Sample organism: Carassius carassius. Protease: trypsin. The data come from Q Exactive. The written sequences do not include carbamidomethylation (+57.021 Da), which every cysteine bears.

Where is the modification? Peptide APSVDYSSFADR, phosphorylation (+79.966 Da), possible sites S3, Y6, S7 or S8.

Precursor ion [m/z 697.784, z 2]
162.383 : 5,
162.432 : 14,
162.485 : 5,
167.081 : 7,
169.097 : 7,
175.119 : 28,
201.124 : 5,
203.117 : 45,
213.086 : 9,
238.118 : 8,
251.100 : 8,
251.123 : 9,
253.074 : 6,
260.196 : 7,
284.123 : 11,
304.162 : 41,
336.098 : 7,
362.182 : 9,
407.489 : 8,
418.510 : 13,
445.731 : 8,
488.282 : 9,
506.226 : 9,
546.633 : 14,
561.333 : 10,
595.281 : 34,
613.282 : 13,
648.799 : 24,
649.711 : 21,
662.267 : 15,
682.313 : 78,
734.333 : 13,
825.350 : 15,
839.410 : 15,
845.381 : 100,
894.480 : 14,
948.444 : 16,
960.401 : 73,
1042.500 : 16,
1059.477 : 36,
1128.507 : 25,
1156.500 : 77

Looking at y7 at 845.381, y8 at 960.401 and y9 at 1059.477, the match is with S3, not with Y6. Take y6 at 682.313, y7 at 845.381 and y8 at 960.401: this evidence fits S3 and not S7. ion(s): y6 at 682.313, y7 at 845.381 and y8 at 960.401 | fits: S3 | does not fit: S8. APS[+79.9663]VDYSSFADR, modified at S3.

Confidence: firm, 99%
Fragment ions: 169.097 [b2]; 175.119 [y1]; 238.118 [b3-H3PO4]; 336.098 [b3]; 595.281 [y5]; 613.282 [y11-H3PO4^2+]; 648.799 [parent-H3PO4^2+]; 662.267 [y11^2+]; 682.313 [y6]; 845.381 [y7]; 960.401 [y8]; 1059.477 [y9]; 1128.507 [y10-H3PO4]